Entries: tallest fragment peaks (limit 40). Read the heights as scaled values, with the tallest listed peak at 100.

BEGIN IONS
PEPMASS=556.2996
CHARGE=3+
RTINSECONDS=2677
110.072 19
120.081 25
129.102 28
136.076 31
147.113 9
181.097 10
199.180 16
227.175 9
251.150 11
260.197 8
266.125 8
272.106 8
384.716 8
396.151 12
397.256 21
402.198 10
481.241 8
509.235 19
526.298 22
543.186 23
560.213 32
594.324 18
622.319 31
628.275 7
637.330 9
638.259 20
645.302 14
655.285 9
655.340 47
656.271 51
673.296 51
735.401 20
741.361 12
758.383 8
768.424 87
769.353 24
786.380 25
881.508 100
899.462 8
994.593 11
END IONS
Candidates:
1) C(pyrocam)KSSNLIILEEHLK | medium
Neutral mass: 1665.877 Da
Assignments:
110.072 → Imm-H
129.102 → y1-18
147.113 → y1
199.180 → internal LI-28
227.175 → internal LI
251.150 → internal HL
260.197 → y2
272.106 → b2
384.716 → y6^2
396.151 → internal EEH
397.256 → y3
402.198 → internal SSNL
509.235 → internal LEEH
526.298 → y4
543.186 → b5-17
560.213 → b5
637.330 → y5-18
645.302 → a6
655.285 → b6-18
655.340 → y5
656.271 → b6-17
673.296 → b6
758.383 → a7
768.424 → y6
769.353 → b7-17
786.380 → b7
881.508 → y7
899.462 → b8
994.593 → y8

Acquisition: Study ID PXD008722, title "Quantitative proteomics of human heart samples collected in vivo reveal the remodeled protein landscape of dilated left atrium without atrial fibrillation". The sample under study is from Homo sapiens. Conditions of this sample: material: right atrium biopsy; clinical group: mitral valve regurgitation; fraction: 7. Digestion: trypsin. Setup: Q Exactive, HCD.